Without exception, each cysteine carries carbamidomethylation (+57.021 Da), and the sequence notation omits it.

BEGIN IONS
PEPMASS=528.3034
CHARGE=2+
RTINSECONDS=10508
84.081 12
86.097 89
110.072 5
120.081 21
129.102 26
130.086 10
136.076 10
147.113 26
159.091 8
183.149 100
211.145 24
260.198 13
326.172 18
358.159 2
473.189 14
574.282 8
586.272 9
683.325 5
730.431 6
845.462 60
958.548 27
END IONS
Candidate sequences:
1. PLDLDEIIK (medium)
2. PIDLDEIIK (very low)
I/L variants: identical fragment masses.
Neutral mass: 1054.592 Da
Identified fragments (first sequence):
m/z 84.081: imm. K-17
m/z 86.097: imm. L/I
m/z 129.102: y1-18
m/z 130.086: y1-17
m/z 147.113: y1
m/z 183.149: a2
m/z 211.145: b2
m/z 260.198: y2
m/z 326.172: b3
m/z 358.159: int(LDE)
m/z 473.189: int(DLDE)
m/z 683.325: b6
m/z 730.431: y6
m/z 845.462: y7
m/z 958.548: y8

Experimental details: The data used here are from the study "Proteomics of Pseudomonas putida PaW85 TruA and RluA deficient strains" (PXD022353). The sample under study is from Pseudomonas putida KT2440. Recorded for this sample: strain: PaW85 (KT2440 isogenic); material: whole cells; genotype: truA deletion; medium: M9 glucose + casamino acids; time: mid-log phase. The digesting enzyme was trypsin. Instrument = LTQ Orbitrap XL.